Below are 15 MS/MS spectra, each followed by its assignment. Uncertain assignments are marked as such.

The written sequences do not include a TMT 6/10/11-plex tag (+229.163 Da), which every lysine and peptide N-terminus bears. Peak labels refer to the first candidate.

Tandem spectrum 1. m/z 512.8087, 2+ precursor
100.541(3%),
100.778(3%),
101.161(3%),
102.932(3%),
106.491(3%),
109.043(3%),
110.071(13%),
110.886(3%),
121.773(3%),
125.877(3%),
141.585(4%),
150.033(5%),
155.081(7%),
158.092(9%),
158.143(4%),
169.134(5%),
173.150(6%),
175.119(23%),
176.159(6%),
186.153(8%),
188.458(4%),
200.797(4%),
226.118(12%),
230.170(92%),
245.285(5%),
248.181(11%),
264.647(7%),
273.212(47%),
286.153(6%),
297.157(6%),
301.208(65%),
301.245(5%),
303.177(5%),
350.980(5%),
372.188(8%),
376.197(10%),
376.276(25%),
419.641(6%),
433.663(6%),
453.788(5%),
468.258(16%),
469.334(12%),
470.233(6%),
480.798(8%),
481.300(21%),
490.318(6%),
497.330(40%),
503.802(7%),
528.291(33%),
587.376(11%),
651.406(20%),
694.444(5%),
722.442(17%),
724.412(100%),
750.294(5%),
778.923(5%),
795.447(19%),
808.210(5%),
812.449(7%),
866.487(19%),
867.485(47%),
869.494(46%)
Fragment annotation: 175.119 is y1; 303.177 is y3; 528.291 is y6; 264.647 is y6^2; 724.412 is y8; 301.208 is b1; 497.330 is b3; 651.406 is b5; 722.442 is b6; 158.092 is y1-NH3; 286.153 is y3-NH3; 273.212 is a1; 469.334 is a3; 694.444 is a6; 503.802 is precursor-H2O^2; 155.081 is int. PG; 226.118 is int. PGA; 297.157 is int. PGAA; 230.170 is intact tag
Candidates:
#1 APVPGAAGR 35%

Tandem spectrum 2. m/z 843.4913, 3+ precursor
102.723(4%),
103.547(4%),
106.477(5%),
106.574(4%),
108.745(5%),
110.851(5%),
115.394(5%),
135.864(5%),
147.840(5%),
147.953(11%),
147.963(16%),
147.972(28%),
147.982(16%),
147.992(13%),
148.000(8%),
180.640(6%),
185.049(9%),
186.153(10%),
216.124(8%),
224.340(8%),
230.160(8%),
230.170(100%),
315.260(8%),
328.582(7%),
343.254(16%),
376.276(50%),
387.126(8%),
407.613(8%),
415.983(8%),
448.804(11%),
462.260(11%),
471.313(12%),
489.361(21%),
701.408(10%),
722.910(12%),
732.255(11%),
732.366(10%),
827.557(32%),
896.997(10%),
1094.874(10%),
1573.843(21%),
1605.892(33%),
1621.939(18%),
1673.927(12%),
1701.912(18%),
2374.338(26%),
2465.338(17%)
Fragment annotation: 376.276 is y1; 489.361 is y2; 827.557 is y5; 343.254 is b1; 471.313 is b2; 701.408 is b4; 722.910 is b8^2; 1573.843 is b9; 1701.912 is b10; 315.260 is a1; 230.170 is intact tag
Candidates:
#1 LQTEEEQKEQPQLLK 95%
Backbone bonds with an ion: 8 of 14

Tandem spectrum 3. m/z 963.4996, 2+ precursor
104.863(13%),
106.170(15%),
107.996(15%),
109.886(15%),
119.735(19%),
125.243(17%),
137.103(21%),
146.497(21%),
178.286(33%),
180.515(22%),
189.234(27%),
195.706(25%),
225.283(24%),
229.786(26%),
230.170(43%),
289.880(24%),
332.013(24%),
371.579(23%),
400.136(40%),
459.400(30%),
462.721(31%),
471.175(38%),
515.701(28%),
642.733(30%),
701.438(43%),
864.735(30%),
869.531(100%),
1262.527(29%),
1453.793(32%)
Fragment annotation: nothing assigned
Candidates: unassigned

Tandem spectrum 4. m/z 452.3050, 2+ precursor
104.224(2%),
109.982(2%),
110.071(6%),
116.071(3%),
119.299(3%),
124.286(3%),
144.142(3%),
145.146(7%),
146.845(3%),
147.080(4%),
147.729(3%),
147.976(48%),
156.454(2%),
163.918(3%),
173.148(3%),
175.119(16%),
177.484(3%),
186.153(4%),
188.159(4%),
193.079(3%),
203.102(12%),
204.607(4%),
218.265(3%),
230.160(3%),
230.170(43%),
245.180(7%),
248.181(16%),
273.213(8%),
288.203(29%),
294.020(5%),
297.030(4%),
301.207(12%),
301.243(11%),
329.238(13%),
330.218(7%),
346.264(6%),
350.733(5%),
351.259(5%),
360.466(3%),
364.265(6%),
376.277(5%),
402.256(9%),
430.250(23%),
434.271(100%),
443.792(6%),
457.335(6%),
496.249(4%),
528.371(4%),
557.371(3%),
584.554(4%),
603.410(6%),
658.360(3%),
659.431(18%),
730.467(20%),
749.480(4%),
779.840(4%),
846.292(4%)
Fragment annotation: nothing assigned
Candidates: unassigned

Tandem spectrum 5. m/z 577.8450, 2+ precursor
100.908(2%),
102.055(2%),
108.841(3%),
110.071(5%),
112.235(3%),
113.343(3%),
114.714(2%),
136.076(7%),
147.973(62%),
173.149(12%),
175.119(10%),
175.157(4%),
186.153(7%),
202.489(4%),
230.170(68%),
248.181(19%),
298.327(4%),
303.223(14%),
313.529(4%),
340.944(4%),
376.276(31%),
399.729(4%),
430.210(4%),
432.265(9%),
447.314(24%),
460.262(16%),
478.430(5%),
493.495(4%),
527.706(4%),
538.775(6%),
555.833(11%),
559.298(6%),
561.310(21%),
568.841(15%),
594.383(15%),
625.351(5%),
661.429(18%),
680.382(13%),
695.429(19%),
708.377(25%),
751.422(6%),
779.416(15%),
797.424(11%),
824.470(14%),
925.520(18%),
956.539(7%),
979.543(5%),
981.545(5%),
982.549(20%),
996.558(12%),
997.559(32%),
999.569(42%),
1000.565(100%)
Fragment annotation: nothing assigned
Candidates: unassigned

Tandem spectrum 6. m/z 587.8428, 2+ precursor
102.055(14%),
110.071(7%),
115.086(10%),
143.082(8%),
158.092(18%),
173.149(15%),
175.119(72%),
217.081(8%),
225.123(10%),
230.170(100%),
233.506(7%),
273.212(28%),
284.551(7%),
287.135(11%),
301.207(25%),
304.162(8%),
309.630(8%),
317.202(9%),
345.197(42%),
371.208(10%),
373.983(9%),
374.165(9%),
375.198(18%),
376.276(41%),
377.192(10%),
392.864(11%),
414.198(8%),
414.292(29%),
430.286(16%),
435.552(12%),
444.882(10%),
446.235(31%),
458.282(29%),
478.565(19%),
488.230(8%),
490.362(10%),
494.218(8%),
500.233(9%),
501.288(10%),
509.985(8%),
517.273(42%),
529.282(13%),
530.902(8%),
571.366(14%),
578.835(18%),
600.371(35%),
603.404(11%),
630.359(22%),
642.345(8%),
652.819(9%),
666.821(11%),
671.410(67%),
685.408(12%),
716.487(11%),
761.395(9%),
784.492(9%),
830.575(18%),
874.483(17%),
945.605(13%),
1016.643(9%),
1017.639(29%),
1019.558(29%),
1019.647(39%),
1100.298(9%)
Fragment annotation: 175.119 is y1; 304.162 is y2; 761.395 is y6; 874.483 is y7; 301.207 is b1; 414.292 is b2; 600.371 is b3; 671.410 is b4; 784.492 is b5; 158.092 is y1-NH3; 287.135 is y2-NH3; 374.165 is y3-NH3; 273.212 is a1; 578.835 is precursor-H2O^2; 371.208 is int. LWA; 102.055 is imm. E; 230.170 is intact tag
Candidates:
#1 ALWALSER 90%
Backbone bonds with an ion: 7 of 7

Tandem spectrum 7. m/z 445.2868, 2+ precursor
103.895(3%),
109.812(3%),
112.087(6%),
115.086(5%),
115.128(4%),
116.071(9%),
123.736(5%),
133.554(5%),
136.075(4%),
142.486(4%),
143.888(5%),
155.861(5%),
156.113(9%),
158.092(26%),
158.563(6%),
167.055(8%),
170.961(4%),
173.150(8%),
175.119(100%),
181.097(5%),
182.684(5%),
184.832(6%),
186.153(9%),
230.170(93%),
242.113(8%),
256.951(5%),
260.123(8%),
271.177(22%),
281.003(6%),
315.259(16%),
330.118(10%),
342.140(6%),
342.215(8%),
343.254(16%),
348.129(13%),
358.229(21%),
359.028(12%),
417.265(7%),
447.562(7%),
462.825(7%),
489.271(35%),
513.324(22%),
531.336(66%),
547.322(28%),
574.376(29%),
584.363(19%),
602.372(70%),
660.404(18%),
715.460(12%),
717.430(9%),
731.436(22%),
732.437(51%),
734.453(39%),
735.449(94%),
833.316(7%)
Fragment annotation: nothing assigned
Candidates: no peptide assigned

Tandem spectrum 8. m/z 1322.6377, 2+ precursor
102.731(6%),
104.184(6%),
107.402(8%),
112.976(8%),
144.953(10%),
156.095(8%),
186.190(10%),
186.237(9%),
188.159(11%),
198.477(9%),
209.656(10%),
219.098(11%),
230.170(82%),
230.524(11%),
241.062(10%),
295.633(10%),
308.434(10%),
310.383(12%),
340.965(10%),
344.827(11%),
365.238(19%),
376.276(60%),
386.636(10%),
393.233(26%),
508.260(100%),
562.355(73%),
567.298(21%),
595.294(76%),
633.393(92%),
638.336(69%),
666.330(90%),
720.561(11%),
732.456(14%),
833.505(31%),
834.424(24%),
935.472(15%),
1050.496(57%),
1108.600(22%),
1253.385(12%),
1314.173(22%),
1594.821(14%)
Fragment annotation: nothing assigned
Candidates: unidentified

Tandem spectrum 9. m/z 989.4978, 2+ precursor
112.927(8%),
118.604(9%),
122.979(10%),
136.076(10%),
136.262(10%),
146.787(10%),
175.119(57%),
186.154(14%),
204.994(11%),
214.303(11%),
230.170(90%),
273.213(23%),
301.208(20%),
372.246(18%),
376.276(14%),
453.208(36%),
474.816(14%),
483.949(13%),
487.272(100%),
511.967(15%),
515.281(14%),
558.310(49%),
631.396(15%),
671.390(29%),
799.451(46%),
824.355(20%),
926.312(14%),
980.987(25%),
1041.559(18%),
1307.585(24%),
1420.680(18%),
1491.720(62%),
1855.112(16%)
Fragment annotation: 175.119 is y1; 453.208 is y3; 824.355 is y6; 1307.585 is y10; 1420.680 is y11; 1491.720 is y12; 301.208 is b1; 372.246 is b2; 487.272 is b3; 558.310 is b4; 671.390 is b5; 799.451 is b6; 1041.559 is b8; 273.213 is a1; 980.987 is precursor-NH3^2; 136.076 is imm. Y; 230.170 is intact tag
Candidates:
#1 AADALQQNLQQDYDR 99%
Backbone bonds with an ion: 10 of 14

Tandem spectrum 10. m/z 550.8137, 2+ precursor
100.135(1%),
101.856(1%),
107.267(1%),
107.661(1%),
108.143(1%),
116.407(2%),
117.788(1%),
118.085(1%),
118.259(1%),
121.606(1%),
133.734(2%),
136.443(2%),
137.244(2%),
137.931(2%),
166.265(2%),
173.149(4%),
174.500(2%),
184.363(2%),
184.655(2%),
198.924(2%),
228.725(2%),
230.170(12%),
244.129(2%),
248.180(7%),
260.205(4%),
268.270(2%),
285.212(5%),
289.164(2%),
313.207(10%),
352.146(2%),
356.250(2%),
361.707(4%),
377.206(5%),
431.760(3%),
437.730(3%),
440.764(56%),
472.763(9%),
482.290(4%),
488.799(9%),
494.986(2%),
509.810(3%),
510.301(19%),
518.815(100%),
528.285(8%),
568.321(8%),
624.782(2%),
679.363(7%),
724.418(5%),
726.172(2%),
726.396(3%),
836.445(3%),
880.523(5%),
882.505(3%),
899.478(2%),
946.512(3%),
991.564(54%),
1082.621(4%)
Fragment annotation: nothing assigned
Candidates: unassigned

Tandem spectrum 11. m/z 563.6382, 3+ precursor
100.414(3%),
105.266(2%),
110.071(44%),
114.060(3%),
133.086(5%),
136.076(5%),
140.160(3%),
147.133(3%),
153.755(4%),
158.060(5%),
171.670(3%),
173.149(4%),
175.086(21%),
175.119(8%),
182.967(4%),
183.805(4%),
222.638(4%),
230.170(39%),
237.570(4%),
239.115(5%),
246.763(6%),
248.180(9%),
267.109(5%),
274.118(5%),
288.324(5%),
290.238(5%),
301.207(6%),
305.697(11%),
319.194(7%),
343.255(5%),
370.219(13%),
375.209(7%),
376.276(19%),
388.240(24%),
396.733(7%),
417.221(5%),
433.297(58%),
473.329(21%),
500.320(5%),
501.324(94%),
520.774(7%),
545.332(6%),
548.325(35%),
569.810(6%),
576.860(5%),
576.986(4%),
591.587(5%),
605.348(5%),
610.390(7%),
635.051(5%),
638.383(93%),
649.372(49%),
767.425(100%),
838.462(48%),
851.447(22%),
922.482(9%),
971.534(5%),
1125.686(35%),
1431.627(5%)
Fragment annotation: nothing assigned
Candidates: unassigned

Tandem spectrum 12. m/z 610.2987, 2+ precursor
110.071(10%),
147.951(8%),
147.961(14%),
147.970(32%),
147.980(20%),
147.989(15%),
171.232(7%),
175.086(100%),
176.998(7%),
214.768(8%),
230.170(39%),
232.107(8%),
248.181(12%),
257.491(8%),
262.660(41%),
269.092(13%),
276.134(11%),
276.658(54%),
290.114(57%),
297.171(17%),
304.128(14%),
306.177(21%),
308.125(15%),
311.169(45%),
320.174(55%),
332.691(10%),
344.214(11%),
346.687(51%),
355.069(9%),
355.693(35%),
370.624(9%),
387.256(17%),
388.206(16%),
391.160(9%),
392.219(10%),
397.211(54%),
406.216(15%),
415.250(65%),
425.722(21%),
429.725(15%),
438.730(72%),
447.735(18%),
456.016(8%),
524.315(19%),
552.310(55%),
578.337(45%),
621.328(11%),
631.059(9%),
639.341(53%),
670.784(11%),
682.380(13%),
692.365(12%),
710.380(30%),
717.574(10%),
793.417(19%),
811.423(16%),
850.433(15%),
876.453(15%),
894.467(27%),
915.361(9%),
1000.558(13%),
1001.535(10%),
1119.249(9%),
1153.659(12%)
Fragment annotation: nothing assigned
Candidates: not identified

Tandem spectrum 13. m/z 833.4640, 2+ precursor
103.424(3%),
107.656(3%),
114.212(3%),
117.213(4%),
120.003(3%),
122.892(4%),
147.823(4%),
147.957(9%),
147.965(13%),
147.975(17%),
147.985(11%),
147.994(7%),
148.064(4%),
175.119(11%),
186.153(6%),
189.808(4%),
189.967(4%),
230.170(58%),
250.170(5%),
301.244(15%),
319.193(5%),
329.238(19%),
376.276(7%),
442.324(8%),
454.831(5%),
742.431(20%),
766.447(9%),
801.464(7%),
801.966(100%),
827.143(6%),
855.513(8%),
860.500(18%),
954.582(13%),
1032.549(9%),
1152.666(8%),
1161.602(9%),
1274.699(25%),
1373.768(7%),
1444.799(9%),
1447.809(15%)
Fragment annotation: 175.119 is y1; 329.238 is b1; 442.324 is b2; 742.431 is b5; 855.513 is b6; 954.582 is b7; 860.500 is y7-CH4SO; 1032.549 is y9-CH4SO; 301.244 is a1; 801.464 is precursor-CH4SO^2; 230.170 is intact tag
Candidates:
#1 VLQGDLVM[Oxidation]NIYR 85%
Backbone bonds with an ion: 6 of 11

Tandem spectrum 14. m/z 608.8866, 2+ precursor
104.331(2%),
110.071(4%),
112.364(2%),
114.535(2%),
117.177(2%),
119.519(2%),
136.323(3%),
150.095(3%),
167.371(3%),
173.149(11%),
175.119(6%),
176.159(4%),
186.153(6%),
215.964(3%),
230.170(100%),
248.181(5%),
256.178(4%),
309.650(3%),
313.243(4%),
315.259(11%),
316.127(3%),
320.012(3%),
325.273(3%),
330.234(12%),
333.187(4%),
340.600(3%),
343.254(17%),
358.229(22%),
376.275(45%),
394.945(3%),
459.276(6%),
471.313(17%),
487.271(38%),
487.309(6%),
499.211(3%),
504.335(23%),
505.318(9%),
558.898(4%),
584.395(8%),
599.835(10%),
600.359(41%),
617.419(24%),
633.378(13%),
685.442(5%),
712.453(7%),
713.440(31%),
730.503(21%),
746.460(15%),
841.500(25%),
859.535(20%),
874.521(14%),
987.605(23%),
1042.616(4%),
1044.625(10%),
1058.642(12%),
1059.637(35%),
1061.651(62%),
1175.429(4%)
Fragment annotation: 376.275 is y1; 504.335 is y2; 633.378 is y3; 746.460 is y4; 874.521 is y6; 343.254 is b1; 471.313 is b3; 584.395 is b4; 713.440 is b5; 841.500 is b6; 487.309 is y2-NH3; 315.259 is a1; 685.442 is a5; 230.170 is intact tag
Candidates:
#1 LAGLEQK 60%

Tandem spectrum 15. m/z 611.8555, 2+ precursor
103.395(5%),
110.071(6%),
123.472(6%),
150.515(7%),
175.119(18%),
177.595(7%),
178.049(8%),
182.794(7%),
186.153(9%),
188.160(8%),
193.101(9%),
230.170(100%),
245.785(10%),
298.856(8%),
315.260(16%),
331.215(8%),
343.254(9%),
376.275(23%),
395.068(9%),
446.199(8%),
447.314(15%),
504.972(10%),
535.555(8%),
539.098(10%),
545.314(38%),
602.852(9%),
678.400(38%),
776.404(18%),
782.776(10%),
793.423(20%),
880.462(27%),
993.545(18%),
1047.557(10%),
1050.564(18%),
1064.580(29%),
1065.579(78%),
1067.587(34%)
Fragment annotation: 376.275 is y1; 447.314 is y2; 678.400 is y5; 793.423 is y6; 880.462 is y7; 343.254 is b1; 545.314 is b3; 776.404 is b6; 315.260 is a1; 602.852 is precursor-H2O^2; 230.170 is intact tag
Candidates:
#1 LSDSGSAK 75%

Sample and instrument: Derived from Canis lupus familiaris. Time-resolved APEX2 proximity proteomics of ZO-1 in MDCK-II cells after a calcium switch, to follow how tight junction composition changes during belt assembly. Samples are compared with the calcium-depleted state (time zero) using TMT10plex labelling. Cleavage enzyme: trypsin. The instrument in this experiment was Orbitrap Fusion Lumos.